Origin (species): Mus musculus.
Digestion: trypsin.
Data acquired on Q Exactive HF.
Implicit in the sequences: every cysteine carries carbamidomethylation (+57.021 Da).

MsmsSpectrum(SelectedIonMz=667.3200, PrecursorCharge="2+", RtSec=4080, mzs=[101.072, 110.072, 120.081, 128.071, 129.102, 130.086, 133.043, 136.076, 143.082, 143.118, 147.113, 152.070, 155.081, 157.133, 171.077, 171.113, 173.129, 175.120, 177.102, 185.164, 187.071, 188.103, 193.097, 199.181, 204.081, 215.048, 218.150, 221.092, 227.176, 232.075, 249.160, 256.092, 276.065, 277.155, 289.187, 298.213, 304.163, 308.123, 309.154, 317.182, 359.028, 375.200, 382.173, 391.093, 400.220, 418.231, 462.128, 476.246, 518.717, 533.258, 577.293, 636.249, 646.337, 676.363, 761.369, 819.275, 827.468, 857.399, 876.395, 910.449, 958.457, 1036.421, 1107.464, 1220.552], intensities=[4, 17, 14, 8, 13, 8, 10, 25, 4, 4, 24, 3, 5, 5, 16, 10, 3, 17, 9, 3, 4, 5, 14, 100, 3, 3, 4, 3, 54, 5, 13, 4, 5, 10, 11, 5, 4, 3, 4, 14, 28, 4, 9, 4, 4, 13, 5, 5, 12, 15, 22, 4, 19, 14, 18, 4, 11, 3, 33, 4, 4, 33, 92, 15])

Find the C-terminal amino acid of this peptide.
Lysine (K).

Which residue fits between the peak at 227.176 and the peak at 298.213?
The two peaks differ by 71.037; this matches alanine (A), residue mass 71.037.

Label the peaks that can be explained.
y1 +K = 147.113; y2 +A = 218.150; y3 +A = 289.187; y4 +E = 418.231; y5 +D = 533.258; y6 +L = 646.337; y7 +D = 761.369; y8 +D = 876.395; y9 +C = 1036.421; y9++ = 518.717; y10 +A = 1107.464; y11 +L = 1220.552; b2 +IL = 227.176; b3 +A = 298.213; y1-H2O = 129.102; y1-NH3 = 130.086; y4-H2O = 400.220; a2 = 199.181; internal-AA = 143.082; internal-AC-CO = 204.081; internal-AC = 232.075; internal-CD = 276.065; internal-CDD = 391.093; internal-ACDD = 462.128; Imm-C(cam) = 133.043

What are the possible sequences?
ILACDDLDEAAK
P(correct): 0.99